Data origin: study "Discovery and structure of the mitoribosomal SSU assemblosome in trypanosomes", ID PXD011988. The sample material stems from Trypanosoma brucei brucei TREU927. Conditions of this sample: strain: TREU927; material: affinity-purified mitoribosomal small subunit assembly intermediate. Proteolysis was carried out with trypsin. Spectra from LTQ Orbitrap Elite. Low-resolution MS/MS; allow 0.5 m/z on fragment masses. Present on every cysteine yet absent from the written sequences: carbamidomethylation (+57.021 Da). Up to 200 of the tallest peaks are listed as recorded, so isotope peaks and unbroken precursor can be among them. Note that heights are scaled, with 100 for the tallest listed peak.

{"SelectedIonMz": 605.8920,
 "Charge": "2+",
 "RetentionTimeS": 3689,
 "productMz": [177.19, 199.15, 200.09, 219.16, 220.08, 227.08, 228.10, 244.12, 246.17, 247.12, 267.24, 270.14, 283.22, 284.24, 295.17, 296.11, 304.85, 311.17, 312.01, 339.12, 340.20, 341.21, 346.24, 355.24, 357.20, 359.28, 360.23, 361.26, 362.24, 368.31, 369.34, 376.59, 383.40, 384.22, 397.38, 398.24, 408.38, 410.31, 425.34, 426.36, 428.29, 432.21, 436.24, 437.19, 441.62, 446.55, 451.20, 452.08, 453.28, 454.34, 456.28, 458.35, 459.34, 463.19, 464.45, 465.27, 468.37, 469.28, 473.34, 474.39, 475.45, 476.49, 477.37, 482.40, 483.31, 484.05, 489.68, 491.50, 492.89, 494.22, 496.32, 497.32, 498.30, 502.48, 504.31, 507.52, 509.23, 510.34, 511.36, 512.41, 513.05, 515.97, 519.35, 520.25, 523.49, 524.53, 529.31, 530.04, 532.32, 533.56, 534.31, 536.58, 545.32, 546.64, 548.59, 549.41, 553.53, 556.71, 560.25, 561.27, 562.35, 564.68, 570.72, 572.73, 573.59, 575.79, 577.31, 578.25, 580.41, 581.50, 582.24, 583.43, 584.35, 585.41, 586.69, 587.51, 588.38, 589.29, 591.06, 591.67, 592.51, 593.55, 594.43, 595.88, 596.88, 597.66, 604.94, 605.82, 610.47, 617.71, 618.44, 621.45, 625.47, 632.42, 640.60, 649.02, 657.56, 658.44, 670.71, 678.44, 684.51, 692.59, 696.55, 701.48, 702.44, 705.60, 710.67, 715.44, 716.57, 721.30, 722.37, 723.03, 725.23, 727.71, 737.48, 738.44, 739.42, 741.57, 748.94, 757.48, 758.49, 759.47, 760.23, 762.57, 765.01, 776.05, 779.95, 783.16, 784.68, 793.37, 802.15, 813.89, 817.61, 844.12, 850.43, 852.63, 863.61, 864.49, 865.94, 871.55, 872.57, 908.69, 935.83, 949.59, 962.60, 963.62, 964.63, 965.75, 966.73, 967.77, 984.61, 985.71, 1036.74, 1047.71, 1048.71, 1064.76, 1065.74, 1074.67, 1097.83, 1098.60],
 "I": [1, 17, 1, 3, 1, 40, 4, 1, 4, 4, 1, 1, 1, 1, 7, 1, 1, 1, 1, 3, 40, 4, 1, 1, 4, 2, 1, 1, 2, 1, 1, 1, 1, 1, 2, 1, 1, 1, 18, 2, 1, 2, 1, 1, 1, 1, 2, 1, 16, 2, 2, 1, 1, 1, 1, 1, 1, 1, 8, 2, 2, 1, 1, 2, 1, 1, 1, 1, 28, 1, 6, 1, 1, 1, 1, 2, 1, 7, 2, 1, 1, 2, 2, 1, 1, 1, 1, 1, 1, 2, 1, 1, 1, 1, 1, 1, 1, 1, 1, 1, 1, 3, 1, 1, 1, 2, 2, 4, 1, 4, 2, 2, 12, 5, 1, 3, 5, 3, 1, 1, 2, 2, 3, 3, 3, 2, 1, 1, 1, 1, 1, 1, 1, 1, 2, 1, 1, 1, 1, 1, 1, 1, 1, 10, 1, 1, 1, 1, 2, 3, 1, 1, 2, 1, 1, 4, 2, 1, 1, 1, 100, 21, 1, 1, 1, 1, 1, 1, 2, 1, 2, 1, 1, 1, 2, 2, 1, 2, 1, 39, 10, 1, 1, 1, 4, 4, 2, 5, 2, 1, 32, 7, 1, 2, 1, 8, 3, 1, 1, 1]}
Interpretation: LLLLGVENLVK
Confidence in the match: 99%
Theoretical neutral mass: 1209.7697 Da
Precursor error: -0.2 ppm
Bonds covered: 8 of 10
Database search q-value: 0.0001
Source protein: Chaperonin Hsp60, mitochondrial, putative (Tb11.01.6680, Q381T1)
Measured neutral mass: 1209.769 Da
Interpreted peaks:
ion	m/z
y2	246.17
y3	359.28
y4	473.34
y6	701.48
y7	758.49
y8	871.55
y9	984.61
y9^2+	492.89
b2	227.08
b3	340.20
b4	453.28
b5	510.34
b7	738.44
b9	965.75
b10	1064.76
y5-H2O	584.35
b10-NH3	1047.71
a2	199.15
a4	425.34
a5	482.40
a6	581.50
y3 M+1	360.23
b4 M+1	454.34
y4 M+1	474.39
b5 M+1	511.36
y6 M+1	702.44
b7 M+1	739.42
y7 M+1	759.47
y8 M+1	872.57
b9 M+1	966.73
y9 M+1	985.71
b10-NH3 M+1	1048.71
b10 M+1	1065.74